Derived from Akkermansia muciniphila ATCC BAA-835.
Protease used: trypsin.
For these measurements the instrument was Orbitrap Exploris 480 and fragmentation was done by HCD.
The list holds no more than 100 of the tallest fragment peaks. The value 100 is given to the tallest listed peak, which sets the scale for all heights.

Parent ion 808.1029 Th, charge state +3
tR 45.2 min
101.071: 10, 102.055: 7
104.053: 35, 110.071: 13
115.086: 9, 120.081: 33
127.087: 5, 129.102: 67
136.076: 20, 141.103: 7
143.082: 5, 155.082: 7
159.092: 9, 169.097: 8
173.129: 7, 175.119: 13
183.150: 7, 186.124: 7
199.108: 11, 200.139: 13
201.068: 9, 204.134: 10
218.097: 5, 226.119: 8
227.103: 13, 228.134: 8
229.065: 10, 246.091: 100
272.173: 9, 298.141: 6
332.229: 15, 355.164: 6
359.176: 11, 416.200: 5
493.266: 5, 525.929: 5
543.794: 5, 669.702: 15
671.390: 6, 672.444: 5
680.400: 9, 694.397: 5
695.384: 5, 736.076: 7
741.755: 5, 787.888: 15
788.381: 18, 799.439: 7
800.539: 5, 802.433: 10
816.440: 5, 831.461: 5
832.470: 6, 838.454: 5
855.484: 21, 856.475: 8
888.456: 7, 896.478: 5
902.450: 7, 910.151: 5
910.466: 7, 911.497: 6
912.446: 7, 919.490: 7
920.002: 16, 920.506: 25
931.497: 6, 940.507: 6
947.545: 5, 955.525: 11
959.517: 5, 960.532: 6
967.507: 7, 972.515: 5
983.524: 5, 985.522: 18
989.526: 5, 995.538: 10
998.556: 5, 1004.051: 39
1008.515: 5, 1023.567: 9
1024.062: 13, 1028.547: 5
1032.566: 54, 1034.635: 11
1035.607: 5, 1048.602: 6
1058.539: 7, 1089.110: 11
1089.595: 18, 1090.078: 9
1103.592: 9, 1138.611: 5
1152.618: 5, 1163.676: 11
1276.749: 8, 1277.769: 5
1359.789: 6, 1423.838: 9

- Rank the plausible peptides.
  * MNIGPAEGTQFIESFKNLIKGK: almost certain

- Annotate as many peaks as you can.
  y2 = 204.134, y3 = 332.229, y6 = 672.444, y7 = 800.539, y9 = 1034.635, y10 = 1163.676, y11 = 1276.749, y12 = 1423.838, y15^2+ = 855.484, y16^2+ = 920.002, y17^2+ = 955.525, y18^2+ = 1004.051, y19^2+ = 1032.566, y20^2+ = 1089.110, b2 = 246.091, b3 = 359.176, b4 = 416.200, b21^2+ = 1138.611, y1-H2O = 129.102, y2-H2O = 186.124, y16-NH3^2+ = 911.497, y18-NH3^2+ = 995.538, y19-H2O^2+ = 1023.567, y19-NH3^2+ = 1024.062, b2-NH3 = 229.065, a2 = 218.097, p-NH3^3+ = 802.433, int GP-CO = 127.087, int PA-CO = 141.103, int GP = 155.082, int PA = 169.097, int NI-CO = 200.139, int GPA = 226.119, int NI = 228.134, int PAE = 298.141, int GPAE = 355.164, Imm-Q = 101.071, Imm-E = 102.055, Imm-M = 104.053, Imm-F = 120.081, y16^2+ iso1 = 920.506

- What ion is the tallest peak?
  For m/z 246.091, the assignment is b2: the first 2 residues (MN), charge 1+.

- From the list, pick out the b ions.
  b2, b3, b4 and b21.

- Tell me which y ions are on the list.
  y2, y3, y6, y7, y9, y10, y11, y12, y15, y16, y17, y18, y19 and y20.

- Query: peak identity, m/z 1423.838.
  For m/z 1423.838, the assignment is y12: the last 12 residues (FIESFKNLIKGK), charge 1+.